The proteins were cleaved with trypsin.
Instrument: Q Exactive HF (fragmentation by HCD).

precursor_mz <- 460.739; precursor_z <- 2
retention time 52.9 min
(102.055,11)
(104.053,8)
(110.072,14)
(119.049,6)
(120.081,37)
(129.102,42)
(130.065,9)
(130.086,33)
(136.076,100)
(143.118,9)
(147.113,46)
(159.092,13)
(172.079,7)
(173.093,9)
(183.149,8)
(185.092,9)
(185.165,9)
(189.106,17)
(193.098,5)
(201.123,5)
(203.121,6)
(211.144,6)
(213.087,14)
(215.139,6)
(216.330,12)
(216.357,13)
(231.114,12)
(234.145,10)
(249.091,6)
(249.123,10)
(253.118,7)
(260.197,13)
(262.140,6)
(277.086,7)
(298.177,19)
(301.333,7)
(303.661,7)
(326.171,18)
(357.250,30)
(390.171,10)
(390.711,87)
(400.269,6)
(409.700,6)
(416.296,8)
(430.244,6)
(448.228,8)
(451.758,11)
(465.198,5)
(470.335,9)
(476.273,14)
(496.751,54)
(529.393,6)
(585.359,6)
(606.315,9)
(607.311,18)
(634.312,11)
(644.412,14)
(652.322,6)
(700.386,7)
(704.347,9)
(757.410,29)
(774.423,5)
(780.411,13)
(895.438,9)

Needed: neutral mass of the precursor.
Computed: 919.463 Da. Method: (m/z − 1.00728) × 2.

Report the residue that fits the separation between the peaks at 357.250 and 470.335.
That is a gap of 113.085, so it matches leucine or isoleucine (L/I) (residue mass 113.084).

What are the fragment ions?
y_1+ +K: 147.113
y_2+ +I: 260.197
y_3+ +P: 357.250
y_4+ +L: 470.335
y_5+ +D: 585.359
y_6+ +D: 700.386
y_7+ +G: 757.410
y_1-H2O+: 129.102
y_1-NH3+: 130.086
a_2+: 193.098
internal DLP: 326.171
imm. Y: 136.076

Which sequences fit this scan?
YGDDLPIK (99%)

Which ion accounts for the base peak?
The peak at m/z 136.076 is imm. Y: the immonium ion of tyrosine.

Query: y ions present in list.
y1, y2, y3, y4, y5, y6 and y7.